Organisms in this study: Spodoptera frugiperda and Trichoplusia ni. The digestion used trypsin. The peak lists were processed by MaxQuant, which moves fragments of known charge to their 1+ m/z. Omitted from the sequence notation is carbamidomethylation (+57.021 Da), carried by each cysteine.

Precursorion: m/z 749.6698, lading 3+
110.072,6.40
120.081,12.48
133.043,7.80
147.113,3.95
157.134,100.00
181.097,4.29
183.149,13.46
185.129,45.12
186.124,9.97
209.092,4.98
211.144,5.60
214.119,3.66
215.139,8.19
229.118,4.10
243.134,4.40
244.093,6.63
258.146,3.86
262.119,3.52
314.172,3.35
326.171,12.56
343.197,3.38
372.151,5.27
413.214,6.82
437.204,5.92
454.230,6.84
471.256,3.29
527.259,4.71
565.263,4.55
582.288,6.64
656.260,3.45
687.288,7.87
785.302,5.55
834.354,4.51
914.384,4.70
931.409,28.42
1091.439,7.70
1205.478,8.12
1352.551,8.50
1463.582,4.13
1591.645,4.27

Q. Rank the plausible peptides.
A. AIEPLDQQFNCPFCNHEK (confident, 99%)

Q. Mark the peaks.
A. 157.13 (a2); 185.13 (b2); 931.41 (y7); 183.15 (int(PL-28)); 326.17 (int(PLD)); 120.08 (Imm-F); 1352.55 (y10); 215.14 (int(IE-28)); 1205.48 (y9); 687.29 (y5); 133.04 (Imm-C(cam)); 1091.44 (y8); 454.23 (int(PLDQ)); 413.21 (y3); 582.29 (int(PLDQQ)); 244.09 (int(DQ)); 110.07 (Imm-H); 211.14 (int(PL)); 785.30 (int(PFCNHE)); 372.15 (int(DQQ)); 527.26 (y4); 914.38 (y7-17); 834.35 (y6); 243.13 (int(IE)); 1591.65 (y12-17); 1463.58 (y11-17); 229.12 (int(LD)); 147.11 (y1); 258.15 (y2-18); 262.12 (int(FN)); 656.26 (int(PFCNH)); 314.17 (b3)

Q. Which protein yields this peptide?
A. Transcription elongation factor 1 homolog (SFRICE_003132, A0A2H1VZP1, Spodoptera frugiperda), residues 22 to 39 (not unique: other genes encoding it, 1).

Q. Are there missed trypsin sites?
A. No, none.

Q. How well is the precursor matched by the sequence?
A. The calculated m/z comes out at 749.6701, for an error of -0.4 ppm.

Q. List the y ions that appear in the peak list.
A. y1, y3, y4, y5, y6, y7, y8, y9 and y10.